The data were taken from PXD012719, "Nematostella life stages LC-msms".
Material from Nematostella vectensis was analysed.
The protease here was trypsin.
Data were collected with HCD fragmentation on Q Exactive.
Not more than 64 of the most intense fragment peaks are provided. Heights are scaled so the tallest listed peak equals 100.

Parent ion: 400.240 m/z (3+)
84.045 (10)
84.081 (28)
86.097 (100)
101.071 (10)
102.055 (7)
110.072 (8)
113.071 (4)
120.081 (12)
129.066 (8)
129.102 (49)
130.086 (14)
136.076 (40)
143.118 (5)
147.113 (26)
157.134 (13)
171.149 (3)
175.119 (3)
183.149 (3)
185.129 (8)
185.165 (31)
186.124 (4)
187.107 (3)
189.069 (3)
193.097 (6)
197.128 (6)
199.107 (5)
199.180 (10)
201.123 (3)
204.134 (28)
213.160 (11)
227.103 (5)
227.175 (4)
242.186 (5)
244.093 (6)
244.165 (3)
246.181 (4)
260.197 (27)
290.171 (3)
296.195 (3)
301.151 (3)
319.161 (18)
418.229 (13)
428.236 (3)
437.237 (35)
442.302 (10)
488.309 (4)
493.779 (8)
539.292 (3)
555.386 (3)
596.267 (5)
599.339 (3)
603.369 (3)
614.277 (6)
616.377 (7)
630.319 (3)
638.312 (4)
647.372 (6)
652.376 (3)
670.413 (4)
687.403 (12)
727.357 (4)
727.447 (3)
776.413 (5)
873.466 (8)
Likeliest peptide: VILPEGSKDIK
Estimated confidence: confident
Could also be: none
Chemical formula: C54H95N13O17; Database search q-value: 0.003; Residues whose order the peaks leave open: V1-I2, G6-D9
Peak identities:
86.097: imm(L/I)
129.102: y1-H2O
437.237: y8(2+)
185.165: a2
84.081: imm(K-NH3)
260.197: y2
147.113: y1
130.086: y1-NH3
213.160: b2
84.045: imm(E-H2O)
873.466: y8
493.779: y9(2+)
102.055: imm(E)
614.277: internal PEGSKD
647.372: y6
776.413: y7
242.186: y2-H2O
428.236: y8-H2O(2+)